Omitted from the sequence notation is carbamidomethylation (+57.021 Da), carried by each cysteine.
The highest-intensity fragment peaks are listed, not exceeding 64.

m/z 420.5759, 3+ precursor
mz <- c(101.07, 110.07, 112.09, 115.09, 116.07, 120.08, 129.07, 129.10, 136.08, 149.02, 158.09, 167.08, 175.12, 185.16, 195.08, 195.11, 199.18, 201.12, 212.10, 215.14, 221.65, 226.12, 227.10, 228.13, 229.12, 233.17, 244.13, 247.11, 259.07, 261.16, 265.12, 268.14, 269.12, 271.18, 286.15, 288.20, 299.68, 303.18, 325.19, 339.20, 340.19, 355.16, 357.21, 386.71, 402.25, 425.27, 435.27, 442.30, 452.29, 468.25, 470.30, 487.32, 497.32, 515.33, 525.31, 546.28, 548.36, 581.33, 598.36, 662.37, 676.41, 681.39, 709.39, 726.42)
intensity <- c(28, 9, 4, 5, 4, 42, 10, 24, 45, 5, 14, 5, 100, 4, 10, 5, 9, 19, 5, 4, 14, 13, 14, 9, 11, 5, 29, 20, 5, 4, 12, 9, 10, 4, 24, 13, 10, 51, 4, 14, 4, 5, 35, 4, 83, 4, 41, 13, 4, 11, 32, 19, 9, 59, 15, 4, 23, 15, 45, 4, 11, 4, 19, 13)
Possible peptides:
1. KDLIQM(+15.99)LVQR - 99%
Mods: oxidation on M6
Chemical formula: C54H98N16O16S
Precursor mass error: -0.7 ppm
Explained intensity: 60%
Bonds covered: 8 of 9
Species: Homo sapiens
Annotation:
175.12: y1+
303.18: y2+
402.25: y3+
515.33: y4+
662.37: y5+
244.13: b2+
357.21: b3+
470.30: b4+
598.36: b5+
299.68: b5++
158.09: y1-NH3+
286.15: y2-NH3+
497.32: y4-H2O+
726.42: y6-CH4SO+
226.12: b2-H2O+
227.10: b2-NH3+
339.20: b3-H2O+
340.19: b3-NH3+
452.29: b4-H2O+
581.33: b5-NH3+
681.39: b6-CH4SO+
442.30: a4+
201.12: internal DL-CO
228.13: internal VQ
229.12: internal DL
101.07: Imm-Q
112.09: Imm-R-NH3

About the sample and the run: In terms of species, the sample is from Homo sapiens. Proteome profiling of primary human endothelial cells and fibroblasts stimulated with interleukin 1-beta, fractionated into secreted, cytoplasmic and nuclear proteins, to define cell type-specific inflammatory signatures. This dataset holds only the nuclear protein fraction of untreated (control) human umbilical vein endothelial cells. Conditions of this sample: strain: primary human umbilical vein endothelial cells (HUVEC); material: cells; extract: nuclear protein fraction; treatment: untreated control; method: Q Exactive, data-dependent label-free. Proteolysis: trypsin. Fragmentation mode: HCD.